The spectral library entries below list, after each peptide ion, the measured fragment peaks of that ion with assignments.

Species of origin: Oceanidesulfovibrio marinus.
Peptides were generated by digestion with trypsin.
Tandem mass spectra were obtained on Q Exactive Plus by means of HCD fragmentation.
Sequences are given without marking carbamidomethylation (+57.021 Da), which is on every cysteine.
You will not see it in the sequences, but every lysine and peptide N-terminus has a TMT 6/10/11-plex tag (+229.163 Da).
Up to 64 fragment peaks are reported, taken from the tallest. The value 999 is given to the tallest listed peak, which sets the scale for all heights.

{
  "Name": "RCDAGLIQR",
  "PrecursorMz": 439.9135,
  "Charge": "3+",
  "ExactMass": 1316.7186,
  "data": {"101.0712": [67, "imm Q"], "110.0715": 133, "112.0871": [88, "imm R-NH3"], "115.0866": 25, "116.0707": 50, "136.0755": 45, "143.1179": 34, "154.0607": 29, "158.0921": [103, "y1-NH3"], "175.1188": [525, "y1"], "193.6391": [56, "b1^2"], "199.1072": 59, "219.6364": 29, "221.2711": 53, "227.1020": 30, "230.1698": [92, "cleaved tag"], "242.1500": [49, "int IQ"], "248.1804": 111, "256.1389": 23, "259.6566": 82, "268.1397": 30, "269.1236": 58, "273.6542": [42, "b2^2"], "282.6587": 134, "286.1504": [99, "y2-NH3"], "295.1751": 272, "303.1769": [121, "y2"], "322.6537": [44, "b3-NH3^2"], "330.6664": 34, "331.1673": [999, "b3^2"], "366.6862": [31, "b4^2"], "376.2746": 65, "395.1960": [76, "b5^2"], "399.2338": [27, "y3-NH3"], "407.7282": 24, "409.5746": 24, "416.2606": [201, "y3"], "420.2304": 24, "421.8321": 23, "433.9099": [28, "prec-H2O^3"], "434.2392": [30, "prec-NH3^3"], "437.7410": 187, "451.7384": [301, "b6^2"], "473.3282": 23, "494.2831": 77, "508.2818": [164, "b7^2"], "516.7952": 27, "517.2951": 30, "529.3448": [64, "y4"], "558.3116": 40, "564.3113": 22, "572.3112": [81, "b8^2"], "580.3018": 63, "580.8037": 93, "581.3068": 117, "586.3659": [224, "y5"], "644.3011": [137, "b3-NH3"], "657.4030": [374, "y6"], "667.3881": 34, "715.3397": [23, "b4-NH3"], "772.3605": [89, "b5-NH3"], "874.4766": [26, "a6"], "902.4707": [53, "b6"], "1015.5561": [23, "b7"]}
}
Estimated confidence: 0.99

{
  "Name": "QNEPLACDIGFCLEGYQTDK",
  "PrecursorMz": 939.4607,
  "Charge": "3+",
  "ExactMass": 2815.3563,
  "data": {"104.3772": 612, "104.3817": 427, "104.4886": 215, "104.4931": 151, "120.0809": [402, "imm F"], "133.0430": [357, "imm C(cam)"], "136.0755": [177, "imm Y"], "175.1188": 999, "230.1700": [249, "cleaved tag"], "232.1401": 126, "234.8468": 185, "234.8621": 156, "246.1268": [208, "int CL-CO"], "274.1208": [227, "int CL"], "276.0645": [372, "int CD"], "286.1391": [82, "int DIG"], "308.1055": [88, "int FC"], "347.1015": [226, "int ACD"], "349.1499": [78, "int GYQ"], "349.6867": 140, "358.2279": [77, "b1"], "365.1273": [220, "int GFC"], "376.2752": [784, "y1"], "387.2019": 76, "389.1483": [77, "int CDI"], "403.1641": [216, "int CLE"], "406.2292": 104, "441.7475": 227, "446.1693": [127, "int CDIG"], "460.1846": [114, "int LACD"], "472.2711": [96, "b2"], "487.2685": 196, "491.3019": [433, "y2"], "511.3445": 155, "517.2083": 101, "543.8102": 243, "557.2369": [164, "int PLACD"], "579.2766": 165, "592.3503": [781, "y3"], "601.3135": [722, "b3"], "635.8184": 88, "664.3281": 191, "674.4067": 136, "702.3979": [123, "y4-H2O"], "703.3814": [136, "y4-NH3"], "720.4084": [585, "y4"], "811.4510": [507, "b5"], "882.4875": [672, "b6"], "895.3929": 401, "921.4087": 434, "922.3971": 413, "923.3882": 99, "941.4957": 343, "973.5309": 154, "1042.5165": [167, "b7"], "1051.5256": [82, "y7-H2O"], "1069.5367": [401, "y7"], "1157.5452": [642, "b8"], "1182.6189": [186, "y8"], "1270.6273": [302, "b9"], "1327.6487": [202, "b10"], "1342.6472": [138, "y9"], "1474.7192": [152, "b11"], "1546.7369": [97, "y11"]}
}
Estimated confidence: 0.99